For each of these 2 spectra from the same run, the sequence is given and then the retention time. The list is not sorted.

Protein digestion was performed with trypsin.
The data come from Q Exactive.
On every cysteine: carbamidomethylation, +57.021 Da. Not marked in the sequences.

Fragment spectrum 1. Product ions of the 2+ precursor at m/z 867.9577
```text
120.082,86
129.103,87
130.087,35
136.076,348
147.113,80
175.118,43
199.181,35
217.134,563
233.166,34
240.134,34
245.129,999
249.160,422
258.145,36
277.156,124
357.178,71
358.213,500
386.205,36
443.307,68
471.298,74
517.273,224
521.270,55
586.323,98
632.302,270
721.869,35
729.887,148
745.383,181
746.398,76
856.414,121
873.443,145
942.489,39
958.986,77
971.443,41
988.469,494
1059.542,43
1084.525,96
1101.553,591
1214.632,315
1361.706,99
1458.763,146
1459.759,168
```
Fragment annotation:
- y1, 147.113
- y4, 517.273
- y5, 632.302
- y6, 745.383
- y7, 873.443
- y8, 988.469
- y9, 1101.553
- y10, 1214.632
- y11, 1361.706
- y12, 1458.763
- y12²⁺, 729.887
- b2, 277.156
- b4, 521.270
- y1-H2O, 129.103
- y1-NH3, 130.087
- y2-NH3, 258.145
- y3-NH3, 386.205
- y7-NH3, 856.414
- y8-NH3, 971.443
- y9-NH3, 1084.525
- a2, 249.160
- internal PF-CO, 217.134
- internal PF, 245.129
- internal LN[Deamidated]Q, 357.178
- internal LPF, 358.213
- internal LPFI, 471.298
- internal PFILN[Deamidated], 586.323
- immonium F, 120.082
- immonium Y, 136.076
- y12 13C, 1459.759
Plausible peptides:
1) YLPFILN[Deamidated]QIDNQQK [0.95]
Eluted at 167.0 min

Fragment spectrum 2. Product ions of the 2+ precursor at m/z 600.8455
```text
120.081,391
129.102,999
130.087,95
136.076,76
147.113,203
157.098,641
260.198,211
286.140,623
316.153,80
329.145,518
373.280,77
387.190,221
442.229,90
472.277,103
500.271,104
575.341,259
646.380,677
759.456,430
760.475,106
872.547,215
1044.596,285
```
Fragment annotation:
- y1, 147.113
- y2, 260.198
- y3, 373.280
- y5, 575.341
- y6, 646.380
- y7, 759.456
- y8, 872.547
- y10, 1044.596
- b1, 157.098
- b3, 329.145
- b4, 442.229
- y1-NH3, 130.087
- a1, 129.102
- internal GDL, 286.140
- internal SDI, 316.153
- internal LASD, 387.190
Plausible peptides:
1) [Carbamyl]-LGDLLASDILK [0.90]
Eluted at 217.2 min